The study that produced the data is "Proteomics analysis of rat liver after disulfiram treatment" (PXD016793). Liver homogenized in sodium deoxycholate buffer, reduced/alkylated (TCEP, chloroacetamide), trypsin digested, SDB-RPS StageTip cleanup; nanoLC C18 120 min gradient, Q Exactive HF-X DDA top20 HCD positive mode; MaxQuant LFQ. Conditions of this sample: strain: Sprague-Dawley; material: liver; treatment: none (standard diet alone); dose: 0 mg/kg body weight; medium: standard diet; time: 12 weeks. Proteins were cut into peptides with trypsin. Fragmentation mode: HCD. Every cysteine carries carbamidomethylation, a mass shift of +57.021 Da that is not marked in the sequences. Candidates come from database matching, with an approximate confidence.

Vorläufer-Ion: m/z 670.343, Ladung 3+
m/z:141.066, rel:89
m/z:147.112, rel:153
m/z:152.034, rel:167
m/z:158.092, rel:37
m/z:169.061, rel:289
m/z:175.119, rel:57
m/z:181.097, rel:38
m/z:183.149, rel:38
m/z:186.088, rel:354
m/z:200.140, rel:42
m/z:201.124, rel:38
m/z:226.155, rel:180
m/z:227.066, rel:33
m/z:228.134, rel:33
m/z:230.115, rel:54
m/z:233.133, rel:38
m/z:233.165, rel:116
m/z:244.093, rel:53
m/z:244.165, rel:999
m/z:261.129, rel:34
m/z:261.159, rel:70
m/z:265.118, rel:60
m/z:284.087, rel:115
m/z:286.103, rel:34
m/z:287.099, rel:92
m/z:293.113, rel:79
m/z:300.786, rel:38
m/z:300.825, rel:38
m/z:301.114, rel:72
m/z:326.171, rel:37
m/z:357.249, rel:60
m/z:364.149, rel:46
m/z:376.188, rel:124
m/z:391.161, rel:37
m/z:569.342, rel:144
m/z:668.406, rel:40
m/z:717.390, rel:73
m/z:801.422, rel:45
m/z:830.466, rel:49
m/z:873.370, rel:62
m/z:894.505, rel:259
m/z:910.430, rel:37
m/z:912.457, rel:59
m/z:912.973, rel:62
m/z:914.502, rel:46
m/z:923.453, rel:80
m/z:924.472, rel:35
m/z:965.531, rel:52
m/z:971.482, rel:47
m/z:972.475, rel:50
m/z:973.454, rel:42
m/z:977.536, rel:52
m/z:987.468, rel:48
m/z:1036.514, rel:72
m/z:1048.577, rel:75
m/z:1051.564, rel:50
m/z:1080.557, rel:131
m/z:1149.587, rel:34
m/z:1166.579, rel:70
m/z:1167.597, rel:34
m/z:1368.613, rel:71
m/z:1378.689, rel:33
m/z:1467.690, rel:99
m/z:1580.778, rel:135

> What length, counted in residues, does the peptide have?
Length: 18 residues.

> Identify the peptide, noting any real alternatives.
{"GQDSTQLLDHLCANVIPK": "almost certain"}

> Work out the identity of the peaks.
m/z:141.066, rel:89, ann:unassigned
m/z:147.112, rel:153, ann:y1
m/z:152.034, rel:167, ann:unassigned
m/z:158.092, rel:37, ann:a2
m/z:169.061, rel:289, ann:b2-NH3
m/z:175.119, rel:57, ann:unassigned
m/z:181.097, rel:38, ann:unassigned
m/z:183.149, rel:38, ann:unassigned
m/z:186.088, rel:354, ann:b2
m/z:200.140, rel:42, ann:unassigned
m/z:201.124, rel:38, ann:unassigned
m/z:226.155, rel:180, ann:y2-H2O
m/z:227.066, rel:33, ann:unassigned
m/z:228.134, rel:33, ann:unassigned
m/z:230.115, rel:54, ann:unassigned
m/z:233.133, rel:38, ann:unassigned
m/z:233.165, rel:116, ann:unassigned
m/z:244.093, rel:53, ann:internal QD
m/z:244.165, rel:999, ann:y2
m/z:261.129, rel:34, ann:unassigned
m/z:261.159, rel:70, ann:unassigned
m/z:265.118, rel:60, ann:unassigned
m/z:284.087, rel:115, ann:b3-NH3
m/z:286.103, rel:34, ann:unassigned
m/z:287.099, rel:92, ann:unassigned
m/z:293.113, rel:79, ann:unassigned
m/z:300.786, rel:38, ann:unassigned
m/z:300.825, rel:38, ann:unassigned
m/z:301.114, rel:72, ann:b3
m/z:326.171, rel:37, ann:unassigned
m/z:357.249, rel:60, ann:y3
m/z:364.149, rel:46, ann:unassigned
m/z:376.188, rel:124, ann:unassigned
m/z:391.161, rel:37, ann:unassigned
m/z:569.342, rel:144, ann:unassigned
m/z:668.406, rel:40, ann:unassigned
m/z:717.390, rel:73, ann:unassigned
m/z:801.422, rel:45, ann:y7
m/z:830.466, rel:49, ann:unassigned
m/z:873.370, rel:62, ann:unassigned
m/z:894.505, rel:259, ann:unassigned
m/z:910.430, rel:37, ann:unassigned
m/z:912.457, rel:59, ann:y16++
m/z:912.973, rel:62, ann:unassigned
m/z:914.502, rel:46, ann:y8
m/z:923.453, rel:80, ann:b17-NH3++
m/z:924.472, rel:35, ann:unassigned
m/z:965.531, rel:52, ann:unassigned
m/z:971.482, rel:47, ann:unassigned
m/z:972.475, rel:50, ann:unassigned
m/z:973.454, rel:42, ann:unassigned
m/z:977.536, rel:52, ann:unassigned
m/z:987.468, rel:48, ann:unassigned
m/z:1036.514, rel:72, ann:unassigned
m/z:1048.577, rel:75, ann:unassigned
m/z:1051.564, rel:50, ann:y9
m/z:1080.557, rel:131, ann:unassigned
m/z:1149.587, rel:34, ann:y10-NH3
m/z:1166.579, rel:70, ann:y10
m/z:1167.597, rel:34, ann:unassigned
m/z:1368.613, rel:71, ann:b12
m/z:1378.689, rel:33, ann:unassigned
m/z:1467.690, rel:99, ann:unassigned
m/z:1580.778, rel:135, ann:unassigned

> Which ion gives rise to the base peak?
At m/z 244.165 the ion is y2, which denotes the last 2 residues (PK), charge 1+.

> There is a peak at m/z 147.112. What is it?
The signal at m/z 147.112 corresponds to y1, namely the last residue (K), charge 1+.

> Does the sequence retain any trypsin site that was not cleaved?
None present.